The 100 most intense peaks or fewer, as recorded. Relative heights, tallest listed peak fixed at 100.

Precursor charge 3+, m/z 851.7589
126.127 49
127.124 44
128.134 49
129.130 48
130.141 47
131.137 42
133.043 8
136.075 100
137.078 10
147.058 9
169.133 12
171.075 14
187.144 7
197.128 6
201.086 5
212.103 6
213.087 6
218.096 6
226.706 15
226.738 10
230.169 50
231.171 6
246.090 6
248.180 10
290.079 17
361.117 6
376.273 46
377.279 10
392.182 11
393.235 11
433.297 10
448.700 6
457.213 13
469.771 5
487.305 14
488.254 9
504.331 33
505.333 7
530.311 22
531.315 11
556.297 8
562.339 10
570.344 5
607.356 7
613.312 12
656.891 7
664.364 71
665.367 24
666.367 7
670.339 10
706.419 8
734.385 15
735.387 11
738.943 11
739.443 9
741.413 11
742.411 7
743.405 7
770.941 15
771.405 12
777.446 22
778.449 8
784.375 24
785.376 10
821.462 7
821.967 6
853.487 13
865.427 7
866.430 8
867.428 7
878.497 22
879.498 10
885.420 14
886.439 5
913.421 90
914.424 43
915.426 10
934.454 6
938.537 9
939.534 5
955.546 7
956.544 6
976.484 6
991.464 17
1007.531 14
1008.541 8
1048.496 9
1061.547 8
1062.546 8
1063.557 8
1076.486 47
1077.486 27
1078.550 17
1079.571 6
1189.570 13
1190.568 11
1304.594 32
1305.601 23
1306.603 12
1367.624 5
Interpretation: (tmt)-SVNPNLTYVC(cam)DPVMGDEGK(tmt) - 99%
Molecular formula: C104[13C]8H179N25[15N]2O36S2; Explained intensity: 39%; Bonds covered: 9 of 18; Species: Arabidopsis thaliana; Observed mass: 2552.255 Da; Stretches of unproven order: S1-N3, P4-N5, L6-T7, Y8-D11, P12-V13, G15-D16
Fragment matches: 376.273 = y1 | 433.297 = y2 | 562.339 = y3 | 734.385 = y5 | 865.427 = y6 | 1061.547 = y8 | 530.311 = b3 | 741.413 = b5 | 955.546 = b7 | 133.043 = imm. C(cam) | 136.075 = imm. Y | 230.169 = intact tag | 126.127 = reporter | 127.124 = reporter | 128.134 = reporter | 129.130 = reporter | 130.141 = reporter | 131.137 = reporter | 137.078 = imm. Y isotope | 231.171 = intact tag isotope | 377.279 = y1 isotope | 531.315 = b3 isotope | 735.387 = y5 isotope | 742.411 = b5 isotope | 956.544 = b7 isotope | 1062.546 = y8 isotope | 1063.557 = y8 2nd isotope

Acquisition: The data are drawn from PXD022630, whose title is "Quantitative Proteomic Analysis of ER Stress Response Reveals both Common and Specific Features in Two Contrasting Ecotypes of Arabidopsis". The biological source of the sample is Arabidopsis thaliana. Whole 9-day-old seedlings treated 12 h with 5 µg/mL tunicamycin or untreated; urea lysis, TCA precipitation, trypsin digestion, TMT labelling, high-pH reverse-phase fractionation, nanoLC-MS/MS on Q Exactive Plus. Recorded for this sample: material: whole seedlings. The protease here was trypsin. Frag. method: HCD.